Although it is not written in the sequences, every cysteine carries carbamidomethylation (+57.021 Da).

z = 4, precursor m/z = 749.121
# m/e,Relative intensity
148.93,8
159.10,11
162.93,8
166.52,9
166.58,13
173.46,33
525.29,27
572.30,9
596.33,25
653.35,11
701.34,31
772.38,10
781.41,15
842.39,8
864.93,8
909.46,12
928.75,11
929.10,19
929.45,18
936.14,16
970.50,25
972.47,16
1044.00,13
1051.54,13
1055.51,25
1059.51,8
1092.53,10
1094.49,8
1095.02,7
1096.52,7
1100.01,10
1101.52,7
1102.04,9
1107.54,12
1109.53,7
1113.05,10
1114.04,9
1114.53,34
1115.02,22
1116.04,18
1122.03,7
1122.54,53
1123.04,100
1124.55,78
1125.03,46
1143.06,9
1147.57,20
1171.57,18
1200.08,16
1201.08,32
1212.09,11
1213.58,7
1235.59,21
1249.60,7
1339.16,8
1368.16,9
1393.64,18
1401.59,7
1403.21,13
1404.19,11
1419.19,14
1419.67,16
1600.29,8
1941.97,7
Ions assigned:
m/z 159.10: z1
m/z 525.29: z5
m/z 572.30: c4
m/z 596.33: z6
m/z 653.35: z7
m/z 701.34: c5
m/z 772.38: c6
m/z 781.41: z9
m/z 864.93: c14(2+)
m/z 909.46: z10
m/z 970.50: z21(2+)
m/z 972.47: c17(2+)
m/z 1051.54: z12
m/z 1055.51: c8
m/z 1107.54: c20(2+)
m/z 1143.06: c21(2+)
m/z 1147.57: z24(2+)
m/z 1171.57: c22(2+)
m/z 1200.08: c23(2+)
m/z 1212.09: z25(2+)
m/z 1235.59: c24(2+)
m/z 1368.16: c27(2+)
Match: (ac)-MQRPEAWPRPHPGEGASAAQAGGAAPPTR (firm, 99%)
Modifications: acetylation on the N-terminus; Chemical formula: C128H197N43O39S; Theoretical neutral mass: 2992.4475 Da; Cleavages seen: 14 of 28; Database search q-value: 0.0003; Measured neutral mass: 2992.455 Da; Order not shown by the fragments: M1-P4, W7-P8, R9-E14, G15-S17, A25-P27

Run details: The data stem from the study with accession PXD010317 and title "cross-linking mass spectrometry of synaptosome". Organism: Mus musculus. Sample conditions: run type: fraction series; strain: C57BL/6; material: cerebellum; extract: synaptosome fraction; treatment: DSSO cross-linking; fraction: SCX fraction 18. Digested with trypsin. Instrument: LTQ Orbitrap Elite (fragmentation by ETD).